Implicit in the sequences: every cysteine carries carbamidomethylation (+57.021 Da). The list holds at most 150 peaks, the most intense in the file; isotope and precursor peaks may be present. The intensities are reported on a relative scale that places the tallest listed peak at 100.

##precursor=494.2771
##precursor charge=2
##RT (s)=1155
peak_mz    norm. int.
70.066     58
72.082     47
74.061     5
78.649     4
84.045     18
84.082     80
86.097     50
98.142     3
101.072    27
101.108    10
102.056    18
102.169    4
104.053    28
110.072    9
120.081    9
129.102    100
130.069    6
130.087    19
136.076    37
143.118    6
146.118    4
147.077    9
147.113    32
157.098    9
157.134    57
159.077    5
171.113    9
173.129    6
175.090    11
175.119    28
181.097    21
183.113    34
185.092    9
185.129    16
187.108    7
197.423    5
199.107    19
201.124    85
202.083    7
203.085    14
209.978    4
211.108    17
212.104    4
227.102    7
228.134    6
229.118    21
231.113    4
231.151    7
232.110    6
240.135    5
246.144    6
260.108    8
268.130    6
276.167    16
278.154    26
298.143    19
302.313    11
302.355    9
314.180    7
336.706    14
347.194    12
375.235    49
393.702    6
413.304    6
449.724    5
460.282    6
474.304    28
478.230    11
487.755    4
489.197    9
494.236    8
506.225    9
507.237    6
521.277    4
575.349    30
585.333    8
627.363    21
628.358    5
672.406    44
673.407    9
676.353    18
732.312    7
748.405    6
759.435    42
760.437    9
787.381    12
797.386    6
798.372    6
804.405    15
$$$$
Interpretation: EVSPTVVTR [secure]
PTMs: none
Molecular formula: C42H74N12O15
Calculated mass: 986.5397 Da
Precursor error: -0.0 ppm
Share of listed intensity explained: 36%
Bond coverage: 7 of 8
Neutral mass: 986.540 Da
Order not fixed by the main ion series: E1-V2
Ions assigned: immonium P 70.066; immonium V 72.082; immonium T 74.061; immonium E-H2O 84.045; a1 102.056; y1 175.119; a2 201.124; b2-H2O 211.108; b2 229.118; y2 276.167; b3-H2O 298.143; y6++ 336.706; y3 375.235; y4 474.304; y5 575.349; y6 672.406; y6 isotope 673.407; y7 759.435; y7 isotope 760.437

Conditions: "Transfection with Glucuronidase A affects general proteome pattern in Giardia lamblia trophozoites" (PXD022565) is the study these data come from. The sample is from Giardia duodenalis assemblage B. Recorded for this sample: strain: WBC6; material: trophozoites; genotype: wild type (untransfected); medium: modified TYI-S-33. Digestion of the proteins employed trypsin. Instrument: Q Exactive HF, HCD.